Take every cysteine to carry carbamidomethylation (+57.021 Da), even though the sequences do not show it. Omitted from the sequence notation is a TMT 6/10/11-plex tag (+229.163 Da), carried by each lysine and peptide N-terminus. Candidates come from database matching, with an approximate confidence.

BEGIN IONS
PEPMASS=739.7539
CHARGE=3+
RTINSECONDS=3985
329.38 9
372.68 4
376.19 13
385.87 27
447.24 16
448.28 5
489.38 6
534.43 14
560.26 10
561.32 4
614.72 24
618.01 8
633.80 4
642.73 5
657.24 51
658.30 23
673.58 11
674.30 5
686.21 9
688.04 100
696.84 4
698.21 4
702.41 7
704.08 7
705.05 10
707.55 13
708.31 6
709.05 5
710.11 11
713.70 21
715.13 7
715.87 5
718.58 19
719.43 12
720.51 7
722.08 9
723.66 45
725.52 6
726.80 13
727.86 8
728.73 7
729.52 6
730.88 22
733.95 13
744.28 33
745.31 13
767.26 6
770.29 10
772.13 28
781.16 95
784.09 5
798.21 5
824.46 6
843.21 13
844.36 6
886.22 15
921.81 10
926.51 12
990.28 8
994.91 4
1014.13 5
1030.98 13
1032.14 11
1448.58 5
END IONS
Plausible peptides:
1. LVRGDAPECFVSPLAK (99%)
Molecular formula: C94[13C]8H167N23[15N]2O27S
Error: +0.3 ppm
Share of listed intensity explained: 57%
Bond coverage: 9 of 15
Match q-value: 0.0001
Protein match: Monofunctional C1-tetrahydrofolate synthase, mitochondrial (Mthfd1l, Q3V3R1)
Residues: 189-204
Species: Mus musculus
Stretches of unproven order: L1-D5, A6-E8
What each peak is: y4(2+) at 329.38 | y5(2+) at 372.68 | y1 at 376.19 | b5(2+) at 385.87 | y2 at 447.24 | y2 iso1 at 448.28 | b8(2+) at 534.43 | y3 at 560.26 | y3 iso1 at 561.32 | b9(2+) at 614.72 | y4 at 657.24 | y4 iso1 at 658.30 | b10(2+) at 688.04 | precursor-H2O(3+) at 733.95 | y5 at 744.28 | y5 iso1 at 745.31 | b5 at 770.29 | b12(2+) at 781.16 | b6-NH3 at 824.46 | y6 at 843.21 | y6 iso1 at 844.36 | b14(2+) at 886.22 | b15(2+) at 921.81 | y7 at 990.28

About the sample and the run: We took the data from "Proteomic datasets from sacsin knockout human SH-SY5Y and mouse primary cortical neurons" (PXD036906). The sample material stems from Mus musculus. The digesting enzyme was trypsin. Fragmentation method: CID. The fragment scans are low resolution (about ±0.5 m/z).